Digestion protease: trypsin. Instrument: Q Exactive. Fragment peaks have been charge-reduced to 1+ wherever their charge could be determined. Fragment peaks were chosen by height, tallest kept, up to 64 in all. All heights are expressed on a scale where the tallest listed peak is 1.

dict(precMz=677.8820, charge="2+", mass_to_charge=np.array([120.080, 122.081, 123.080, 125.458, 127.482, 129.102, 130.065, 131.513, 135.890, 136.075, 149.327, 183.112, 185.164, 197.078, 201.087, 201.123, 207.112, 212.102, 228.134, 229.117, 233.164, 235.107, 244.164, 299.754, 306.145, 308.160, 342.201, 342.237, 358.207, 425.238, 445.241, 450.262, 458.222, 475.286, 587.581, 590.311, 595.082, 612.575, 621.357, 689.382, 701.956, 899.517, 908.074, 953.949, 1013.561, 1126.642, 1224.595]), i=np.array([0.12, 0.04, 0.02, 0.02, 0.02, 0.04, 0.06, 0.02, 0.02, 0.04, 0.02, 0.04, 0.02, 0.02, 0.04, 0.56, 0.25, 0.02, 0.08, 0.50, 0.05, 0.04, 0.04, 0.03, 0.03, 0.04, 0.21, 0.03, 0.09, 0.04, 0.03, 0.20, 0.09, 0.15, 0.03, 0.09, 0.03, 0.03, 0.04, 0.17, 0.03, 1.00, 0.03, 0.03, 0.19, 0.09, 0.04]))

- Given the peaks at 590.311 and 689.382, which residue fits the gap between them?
  That is a gap of 99.071, so it matches valine (V) (residue mass 99.068).

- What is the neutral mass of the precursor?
  By the relation M = (m/z − 1.00728) × 2, M is 1353.749 Da.

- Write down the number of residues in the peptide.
  The peptide has 12 residues.

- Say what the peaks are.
  475.286,y4
590.311,y5 +D
689.382,y6 +V
899.517,y8 +PL
450.262,y8(2+)
1013.561,y9 +N
1126.642,y10 +L
229.117,b2 +DL
342.201,b3 +L
129.102,y1-H2O
201.123,a2
212.102,internal NP
228.134,internal LN
425.238,internal PLVD

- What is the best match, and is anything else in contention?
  {"DLLNPLVDLTNK": "99%"}

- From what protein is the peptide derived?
  Squalene epoxidase 3 (SQE3, Q8VYH2), residues 366 to 377 (other genes whose proteins hold it: 5).

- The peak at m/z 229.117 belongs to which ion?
  mz=229.117; ion=b2; description=the first 2 residues (DL), charge 1+

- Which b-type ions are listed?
  b2 and b3.

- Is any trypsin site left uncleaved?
  No missed sites.